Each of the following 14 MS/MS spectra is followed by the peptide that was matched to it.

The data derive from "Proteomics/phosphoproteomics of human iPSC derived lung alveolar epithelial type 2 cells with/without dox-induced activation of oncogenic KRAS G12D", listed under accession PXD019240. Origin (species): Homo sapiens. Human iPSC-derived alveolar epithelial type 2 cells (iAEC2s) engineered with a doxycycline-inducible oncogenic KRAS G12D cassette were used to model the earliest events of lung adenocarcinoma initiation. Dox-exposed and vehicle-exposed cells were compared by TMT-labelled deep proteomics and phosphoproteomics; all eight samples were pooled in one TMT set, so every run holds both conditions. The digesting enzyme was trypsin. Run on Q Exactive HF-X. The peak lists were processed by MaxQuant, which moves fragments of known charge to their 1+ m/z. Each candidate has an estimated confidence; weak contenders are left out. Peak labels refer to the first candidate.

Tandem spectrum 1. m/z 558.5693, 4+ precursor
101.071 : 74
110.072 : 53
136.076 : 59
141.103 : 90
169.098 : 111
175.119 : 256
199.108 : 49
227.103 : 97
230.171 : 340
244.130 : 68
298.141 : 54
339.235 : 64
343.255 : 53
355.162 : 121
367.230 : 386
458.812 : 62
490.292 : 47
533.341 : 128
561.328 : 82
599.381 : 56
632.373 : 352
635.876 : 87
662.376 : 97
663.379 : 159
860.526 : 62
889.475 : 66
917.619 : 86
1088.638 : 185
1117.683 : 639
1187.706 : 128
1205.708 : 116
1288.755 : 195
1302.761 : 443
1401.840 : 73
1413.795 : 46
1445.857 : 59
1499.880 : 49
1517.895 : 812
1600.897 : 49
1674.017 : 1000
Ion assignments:
175.12 → y1
458.81 → y6++
1205.71 → y9
1302.76 → y10
367.23 → b1
632.37 → b4
1187.71 → y9-H2O
1413.80 → y11-H2O
339.24 → a1
533.34 → a3
298.14 → int PAE
110.07 → immonium H
230.17 → tag ion
Shortlist:
1. [+229.1629]-HPPAPAEPSSDLASK[+229.1629]LR, probable
Monoisotopic mass: 2230.2476 Da
Precursor error: +0.2 ppm
Source protein: Ribosome-binding protein 1 (RRBP1, Q9P2E9)
Measured neutral mass: 2230.248 Da
Stretches of unproven order: P2-A4, P5-E7, S9-D11, L12-L16

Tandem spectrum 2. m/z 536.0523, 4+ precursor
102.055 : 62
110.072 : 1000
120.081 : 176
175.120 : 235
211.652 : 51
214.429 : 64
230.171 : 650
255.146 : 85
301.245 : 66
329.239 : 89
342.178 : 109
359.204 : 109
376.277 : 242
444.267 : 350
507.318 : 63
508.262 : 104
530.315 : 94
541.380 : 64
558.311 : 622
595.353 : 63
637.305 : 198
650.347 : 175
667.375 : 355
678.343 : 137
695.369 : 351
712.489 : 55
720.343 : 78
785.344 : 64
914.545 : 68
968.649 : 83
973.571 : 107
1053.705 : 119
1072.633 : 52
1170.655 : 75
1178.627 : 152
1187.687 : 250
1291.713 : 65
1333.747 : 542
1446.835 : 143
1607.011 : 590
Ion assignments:
175.12 → y1
359.20 → y3
1072.63 → y7
1333.75 → y9
667.38 → y9++
1446.84 → y10
329.24 → b1
444.27 → b2
558.31 → b3
695.37 → b4
342.18 → y3-NH3
678.34 → b4-NH3
301.25 → a1
530.32 → a3
102.06 → immonium E
110.07 → immonium H
120.08 → immonium F
230.17 → tag ion
Shortlist:
1. [+229.1629]-VDNHLFNK[+229.1629]ENLPSR, secure
Monoisotopic mass: 2140.1795 Da
Precursor error: +0.3 ppm
Source protein: Phosphatidylinositol 5-phosphate 4-kinase type-2 beta (PIP4K2B, P78356)
Measured neutral mass: 2140.180 Da
Stretches of unproven order: F6-N7, K8-L11, P12-S13

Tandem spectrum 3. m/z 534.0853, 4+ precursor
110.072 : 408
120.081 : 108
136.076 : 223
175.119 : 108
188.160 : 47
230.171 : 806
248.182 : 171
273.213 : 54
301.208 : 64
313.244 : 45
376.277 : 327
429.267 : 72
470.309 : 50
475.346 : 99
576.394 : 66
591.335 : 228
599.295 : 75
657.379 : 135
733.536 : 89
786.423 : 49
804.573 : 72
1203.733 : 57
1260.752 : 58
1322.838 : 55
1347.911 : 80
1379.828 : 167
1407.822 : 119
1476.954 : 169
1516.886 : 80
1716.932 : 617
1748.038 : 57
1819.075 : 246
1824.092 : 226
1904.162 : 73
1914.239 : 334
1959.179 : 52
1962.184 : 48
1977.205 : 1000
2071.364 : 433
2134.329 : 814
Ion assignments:
376.28 → y1
733.54 → y2
804.57 → y3
1347.91 → y5
1476.95 → y6
301.21 → b1
429.27 → b2
657.38 → b4
786.42 → b5
273.21 → a1
230.17 → tag ion
Shortlist:
1. [+229.1629]-AQLDEWK[+229.1629]AK[+229.1629]K[+229.1629], probable
Monoisotopic mass: 2132.3129 Da
Precursor error: -0.4 ppm
Source protein: RNA-binding protein 25 (RBM25, P49756)
Measured neutral mass: 2132.312 Da
Stretches of unproven order: L3-D4, W6-K7

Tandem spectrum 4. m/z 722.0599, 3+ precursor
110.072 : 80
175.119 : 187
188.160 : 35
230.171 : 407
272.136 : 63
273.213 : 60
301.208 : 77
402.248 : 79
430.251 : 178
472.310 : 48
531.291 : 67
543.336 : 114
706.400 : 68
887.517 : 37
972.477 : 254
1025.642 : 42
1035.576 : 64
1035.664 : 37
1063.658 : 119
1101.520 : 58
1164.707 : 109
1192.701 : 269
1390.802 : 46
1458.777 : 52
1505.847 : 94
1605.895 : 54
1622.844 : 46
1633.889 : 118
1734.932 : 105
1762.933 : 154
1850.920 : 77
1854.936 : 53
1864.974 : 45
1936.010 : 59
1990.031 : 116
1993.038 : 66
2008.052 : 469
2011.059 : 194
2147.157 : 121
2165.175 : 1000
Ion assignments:
175.12 → y1
402.25 → y3
531.29 → y4
972.48 → y8
1101.52 → y9
1458.78 → y10
1734.93 → y12
301.21 → b1
430.25 → b2
543.34 → b3
706.40 → b4
1063.66 → b5
1192.70 → b6
1390.80 → b8
1633.89 → b10
1762.93 → b11
272.14 → y2-NH3
273.21 → a1
1035.66 → a5
1164.71 → a6
1605.90 → a10
230.17 → tag ion
Shortlist:
1. [+229.1629]-AELYK[+229.1629]EPTNEELNR, secure
Monoisotopic mass: 2163.1577 Da
Precursor error: +0.1 ppm
Source protein: Nucleolar protein 6 (NOL6, Q9H6R4)
Measured neutral mass: 2163.158 Da
Stretches of unproven order: P7-T8, N9-E10, L12-N13

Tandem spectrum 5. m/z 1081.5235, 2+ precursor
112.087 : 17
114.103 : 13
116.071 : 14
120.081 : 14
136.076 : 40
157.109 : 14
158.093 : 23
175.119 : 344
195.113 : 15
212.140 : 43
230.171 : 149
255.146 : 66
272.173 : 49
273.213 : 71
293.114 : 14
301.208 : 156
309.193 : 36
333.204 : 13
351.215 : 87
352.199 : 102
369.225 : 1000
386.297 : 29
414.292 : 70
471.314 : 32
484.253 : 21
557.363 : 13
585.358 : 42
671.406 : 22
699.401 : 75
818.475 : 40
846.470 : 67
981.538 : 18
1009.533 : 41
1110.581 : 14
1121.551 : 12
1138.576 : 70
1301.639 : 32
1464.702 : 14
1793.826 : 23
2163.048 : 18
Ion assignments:
175.12 → y1
272.17 → y2
369.23 → y3
484.25 → y4
301.21 → b1
414.29 → b2
471.31 → b3
585.36 → b4
699.40 → b5
846.47 → b6
1009.53 → b7
1138.58 → b8
1301.64 → b9
1464.70 → b10
1793.83 → b13
157.11 → y1-H2O
158.09 → y1-NH3
255.15 → y2-NH3
351.22 → y3-H2O
352.20 → y3-NH3
1121.55 → b8-NH3
273.21 → a1
386.30 → a2
557.36 → a4
671.41 → a5
818.48 → a6
981.54 → a7
1110.58 → a8
195.11 → int PP
293.11 → int YE
112.09 → immonium R-NH3
120.08 → immonium F
136.08 → immonium Y
230.17 → tag ion
Shortlist:
1. [+229.1629]-ALGNNFYEYYVDDPPR, secure
Monoisotopic mass: 2161.0319 Da
Precursor error: +0.2 ppm
Source protein: GTP cyclohydrolase 1 feedback regulatory protein (GCHFR, P30047)
Measured neutral mass: 2161.032 Da
Stretches of unproven order: V11-D12

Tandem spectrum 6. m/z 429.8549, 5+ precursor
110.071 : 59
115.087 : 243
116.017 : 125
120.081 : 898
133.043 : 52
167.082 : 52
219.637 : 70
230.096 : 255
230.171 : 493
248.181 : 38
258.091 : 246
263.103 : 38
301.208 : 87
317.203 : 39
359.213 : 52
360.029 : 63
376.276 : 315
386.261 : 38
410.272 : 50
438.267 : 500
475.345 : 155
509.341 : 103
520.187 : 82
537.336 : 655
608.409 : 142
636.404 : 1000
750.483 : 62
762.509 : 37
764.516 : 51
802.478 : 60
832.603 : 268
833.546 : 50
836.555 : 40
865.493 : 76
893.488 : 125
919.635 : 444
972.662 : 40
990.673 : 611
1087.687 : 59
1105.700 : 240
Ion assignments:
376.28 → y1
475.35 → y2
832.60 → y3
919.64 → y4
990.67 → y5
1105.70 → y6
301.21 → b1
438.27 → b2
219.64 → b2++
537.34 → b3
636.40 → b4
893.49 → b6
972.66 → y5-H2O
1087.69 → y6-H2O
410.27 → a2
509.34 → a3
608.41 → a4
865.49 → a6
230.10 → int PC[+57.0215]-CO
258.09 → int PC[+57.0215]
263.10 → int FD
520.19 → int PC[+57.0215]FD
110.07 → immonium H
120.08 → immonium F
133.04 → immonium C(cam)
230.17 → tag ion
Shortlist:
1. [+229.1629]-AHVVPC[+57.0215]FDASK[+229.1629]VK[+229.1629], secure
Monoisotopic mass: 2144.2385 Da
Precursor error: -0.2 ppm
Source protein: Filamin-A (FLNA, P21333)
Measured neutral mass: 2144.238 Da
Stretches of unproven order: P5-C6

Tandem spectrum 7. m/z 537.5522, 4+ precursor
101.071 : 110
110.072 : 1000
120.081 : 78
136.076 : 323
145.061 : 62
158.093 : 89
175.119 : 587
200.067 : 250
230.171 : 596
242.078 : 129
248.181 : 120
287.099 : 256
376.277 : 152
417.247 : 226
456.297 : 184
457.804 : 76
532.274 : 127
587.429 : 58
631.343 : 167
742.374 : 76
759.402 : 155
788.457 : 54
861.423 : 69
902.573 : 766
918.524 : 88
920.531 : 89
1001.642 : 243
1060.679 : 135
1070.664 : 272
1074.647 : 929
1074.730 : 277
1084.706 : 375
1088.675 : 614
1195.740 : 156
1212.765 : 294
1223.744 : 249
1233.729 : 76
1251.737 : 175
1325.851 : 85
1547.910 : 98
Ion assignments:
175.12 → y1
417.25 → y3
532.27 → y4
631.34 → y5
759.40 → y6
587.43 → b1
902.57 → b4
1001.64 → b5
1088.68 → b6
1251.74 → b7
158.09 → y1-NH3
742.37 → y6-NH3
1070.66 → b6-H2O
1233.73 → b7-H2O
1060.68 → a6
1223.74 → a7
101.07 → immonium Q
110.07 → immonium H
136.08 → immonium Y
230.17 → tag ion
Shortlist:
1. [+229.1629]-K[+229.1629]LSDVSYHQVDLER, secure
Monoisotopic mass: 2146.1788 Da
Precursor error: +0.4 ppm
Source protein: Dixin (DIXDC1, Q155Q3)
Measured neutral mass: 2146.180 Da
Stretches of unproven order: L2-D4, L12-E13

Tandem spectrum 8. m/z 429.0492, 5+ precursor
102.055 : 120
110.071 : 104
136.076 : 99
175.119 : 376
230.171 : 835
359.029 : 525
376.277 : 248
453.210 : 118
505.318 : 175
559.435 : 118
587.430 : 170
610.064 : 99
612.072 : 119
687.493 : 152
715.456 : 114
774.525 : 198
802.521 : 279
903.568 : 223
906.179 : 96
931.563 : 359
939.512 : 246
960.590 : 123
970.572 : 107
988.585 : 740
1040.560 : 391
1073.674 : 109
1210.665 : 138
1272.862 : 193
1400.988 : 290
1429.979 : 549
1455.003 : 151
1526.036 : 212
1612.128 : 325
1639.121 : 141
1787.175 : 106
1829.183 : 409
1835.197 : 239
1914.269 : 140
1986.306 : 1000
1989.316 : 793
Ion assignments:
175.12 → y1
453.21 → y3
939.51 → y5
1040.56 → y6
1210.67 → y8
587.43 → b1
802.52 → b3
931.56 → b4
988.59 → b5
970.57 → b5-H2O
559.44 → a1
687.49 → a2
774.53 → a3
903.57 → a4
960.59 → a5
102.06 → immonium E
136.08 → immonium Y
230.17 → tag ion
Shortlist:
1. [+229.1629]-K[+229.1629]QSEGLTK[+229.1629]EYDR, secure
Monoisotopic mass: 2140.2097 Da
Precursor error: -0.0 ppm
Source protein: B-cell receptor-associated protein 31 (BCAP31, P51572)
Measured neutral mass: 2140.210 Da
Stretches of unproven order: Q2-S3, K8-E9, Y10-D11

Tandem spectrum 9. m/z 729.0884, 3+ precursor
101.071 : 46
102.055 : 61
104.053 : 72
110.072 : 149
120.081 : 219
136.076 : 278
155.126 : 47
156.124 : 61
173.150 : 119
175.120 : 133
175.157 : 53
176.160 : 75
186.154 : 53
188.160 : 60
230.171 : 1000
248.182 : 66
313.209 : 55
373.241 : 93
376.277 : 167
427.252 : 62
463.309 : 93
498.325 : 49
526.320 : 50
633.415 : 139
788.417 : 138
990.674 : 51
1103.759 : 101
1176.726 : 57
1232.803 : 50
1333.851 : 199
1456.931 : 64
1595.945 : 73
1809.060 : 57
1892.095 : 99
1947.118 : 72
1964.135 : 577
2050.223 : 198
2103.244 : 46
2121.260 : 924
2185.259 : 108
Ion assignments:
376.28 → y1
463.31 → y2
633.42 → y4
990.67 → y5
1103.76 → y6
1232.80 → y7
1333.85 → y8
1595.95 → y10
1809.06 → y12
427.25 → b2-CH4SO
526.32 → b3-CH4SO
788.42 → b5-CH4SO
2185.26 → precursor
102.06 → immonium E
104.05 → immonium M
120.08 → immonium F
230.17 → tag ion
Shortlist:
1. [+229.1629]-M[+15.9949]NVFDTELK[+229.1629]GLSK[+229.1629], secure
Monoisotopic mass: 2184.2433 Da
Precursor error: +0.0 ppm
Source protein: Sarcoplasmic/endoplasmic reticulum calcium ATPase 2 (ATP2A2, P16615)
Measured neutral mass: 2184.243 Da
Stretches of unproven order: N2-V3, F4-D5, G10-L11

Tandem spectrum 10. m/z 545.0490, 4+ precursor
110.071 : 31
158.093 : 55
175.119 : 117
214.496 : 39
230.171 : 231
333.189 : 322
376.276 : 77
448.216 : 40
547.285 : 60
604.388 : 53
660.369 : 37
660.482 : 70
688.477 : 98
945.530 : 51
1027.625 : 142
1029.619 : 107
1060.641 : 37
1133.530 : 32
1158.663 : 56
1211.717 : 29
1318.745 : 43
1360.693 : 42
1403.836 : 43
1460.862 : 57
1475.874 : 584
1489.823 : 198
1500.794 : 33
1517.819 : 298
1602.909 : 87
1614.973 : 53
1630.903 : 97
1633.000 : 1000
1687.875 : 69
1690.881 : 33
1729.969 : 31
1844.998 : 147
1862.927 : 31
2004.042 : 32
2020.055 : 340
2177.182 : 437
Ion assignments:
175.12 → y1
333.19 → y3
448.22 → y4
547.29 → y5
660.37 → y6
1133.53 → y10
1517.82 → b9
1630.90 → b10
1729.97 → b11
1845.00 → b12
158.09 → y1-NH3
1027.63 → b5-NH3
1211.72 → b7-NH3
1500.79 → b9-NH3
688.48 → a2
1489.82 → a9
1602.91 → a10
2177.18 → precursor
230.17 → tag ion
Shortlist:
1. [+229.1629]-K[+229.1629]ETARPSC[+57.0215]EIVDGTR, probable
Monoisotopic mass: 2176.1676 Da
Precursor error: -0.3 ppm
Source protein: Golgi-specific brefeldin A-resistance guanine nucleotide exchange factor 1 (GBF1, Q92538)
Measured neutral mass: 2176.167 Da
Stretches of unproven order: K1-R5, P6-E9, G13-T14

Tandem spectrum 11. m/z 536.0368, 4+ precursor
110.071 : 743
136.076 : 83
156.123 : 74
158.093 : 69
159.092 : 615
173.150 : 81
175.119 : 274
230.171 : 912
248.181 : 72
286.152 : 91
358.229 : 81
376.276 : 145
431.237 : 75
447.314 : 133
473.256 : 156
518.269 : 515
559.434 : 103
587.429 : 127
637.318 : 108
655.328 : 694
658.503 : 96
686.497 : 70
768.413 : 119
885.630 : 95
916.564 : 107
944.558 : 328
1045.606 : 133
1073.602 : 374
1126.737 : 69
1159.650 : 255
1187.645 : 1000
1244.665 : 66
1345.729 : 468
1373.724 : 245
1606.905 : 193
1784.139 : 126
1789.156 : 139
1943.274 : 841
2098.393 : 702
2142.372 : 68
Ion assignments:
175.12 → y1
431.24 → y3
518.27 → y4
655.33 → y5
768.41 → y6
358.23 → b1
473.26 → b2
944.56 → b4
1073.60 → b5
1187.65 → b6
1373.72 → b7
158.09 → y1-NH3
286.15 → y2-NH3
637.32 → y5-H2O
916.56 → a4
1045.61 → a5
1159.65 → a6
1345.73 → a7
110.07 → immonium H
159.09 → immonium W
230.17 → tag ion
Shortlist:
1. [+229.1629]-QDNK[+229.1629]ENWLHSQQR, secure
Monoisotopic mass: 2140.1179 Da
Precursor error: +0.1 ppm
Source protein: Smoothelin (SMTN, P53814)
Measured neutral mass: 2140.118 Da
Stretches of unproven order: N3-K4

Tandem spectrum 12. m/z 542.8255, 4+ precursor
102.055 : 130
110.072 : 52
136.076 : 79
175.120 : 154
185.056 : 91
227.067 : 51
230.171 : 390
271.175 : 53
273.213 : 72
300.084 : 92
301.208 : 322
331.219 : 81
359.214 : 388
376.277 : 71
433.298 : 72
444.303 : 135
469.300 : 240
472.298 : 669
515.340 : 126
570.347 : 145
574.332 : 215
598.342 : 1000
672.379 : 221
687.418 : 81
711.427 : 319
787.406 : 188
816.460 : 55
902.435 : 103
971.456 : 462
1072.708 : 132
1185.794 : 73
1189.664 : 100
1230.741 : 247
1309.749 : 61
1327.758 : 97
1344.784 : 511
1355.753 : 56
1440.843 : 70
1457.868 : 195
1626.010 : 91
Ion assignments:
175.12 → y1
574.33 → y5
687.42 → y6
816.46 → y7
1230.74 → y9
1344.78 → y10
1457.87 → y11
301.21 → b1
469.30 → b3
598.34 → b4
711.43 → b5
271.18 → y2-NH3
1327.76 → y10-NH3
1440.84 → y11-NH3
273.21 → a1
570.35 → a4
102.06 → immonium E
230.17 → tag ion
Shortlist:
1. [+229.1629]-APAEILNGK[+229.1629]EISAQIR, secure
Monoisotopic mass: 2167.2730 Da
Precursor error: -0.1 ppm
Source protein: C-1-tetrahydrofolate synthase, cytoplasmic (MTHFD1, P11586)
Measured neutral mass: 2167.273 Da
Stretches of unproven order: P2-A3, G8-K9, S12-I15

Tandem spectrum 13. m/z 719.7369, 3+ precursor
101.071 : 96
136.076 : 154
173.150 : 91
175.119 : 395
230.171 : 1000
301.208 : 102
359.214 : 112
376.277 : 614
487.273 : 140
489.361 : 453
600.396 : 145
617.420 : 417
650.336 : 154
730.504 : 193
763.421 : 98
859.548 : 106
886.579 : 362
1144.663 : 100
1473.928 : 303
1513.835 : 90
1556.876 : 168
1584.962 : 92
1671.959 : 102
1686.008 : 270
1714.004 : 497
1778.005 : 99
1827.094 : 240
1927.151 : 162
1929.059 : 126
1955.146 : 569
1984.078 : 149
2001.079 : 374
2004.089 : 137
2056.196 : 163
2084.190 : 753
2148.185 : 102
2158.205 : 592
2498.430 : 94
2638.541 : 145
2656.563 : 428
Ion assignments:
175.12 → y1
359.21 → b1
487.27 → b2
650.34 → b3
763.42 → b4
1513.84 → b8
101.07 → immonium Q
136.08 → immonium Y
230.17 → tag ion
Shortlist:
1. [+229.1629]-EQYLYTK[+229.1629]EQLLDR, probable
Monoisotopic mass: 2156.1883 Da
Precursor error: +0.3 ppm
Source protein: Mitochondrial inner membrane m-AAA protease component AFG3L2 (AFG3L2, Q9Y4W6)
Measured neutral mass: 2156.189 Da
Stretches of unproven order: Y5-E8, Q9-D12

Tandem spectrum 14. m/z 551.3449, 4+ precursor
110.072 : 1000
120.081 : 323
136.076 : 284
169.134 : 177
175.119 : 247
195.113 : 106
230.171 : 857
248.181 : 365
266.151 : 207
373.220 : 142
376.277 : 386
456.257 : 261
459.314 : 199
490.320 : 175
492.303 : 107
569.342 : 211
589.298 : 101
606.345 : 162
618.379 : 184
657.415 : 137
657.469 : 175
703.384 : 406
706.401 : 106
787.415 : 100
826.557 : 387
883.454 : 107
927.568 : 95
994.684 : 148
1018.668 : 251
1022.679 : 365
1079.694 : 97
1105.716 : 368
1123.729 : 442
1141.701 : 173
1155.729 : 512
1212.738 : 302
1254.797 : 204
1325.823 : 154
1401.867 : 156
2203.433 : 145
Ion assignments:
376.28 → y1
490.32 → y2
618.38 → y3
826.56 → b4
1022.68 → b6
1123.73 → b7
1105.72 → b7-H2O
994.68 → a6
266.15 → int PAP
230.17 → tag ion
Shortlist:
1. [+229.1629]-K[+229.1629]APAPVTPPAPVQNK[+229.1629], probable
Monoisotopic mass: 2201.3505 Da
Precursor error: +0.0 ppm
Source protein: DNA excision repair protein ERCC-6 (ERCC6, Q03468)
Measured neutral mass: 2201.350 Da
Stretches of unproven order: K1-A4, P5-V6, P8-V12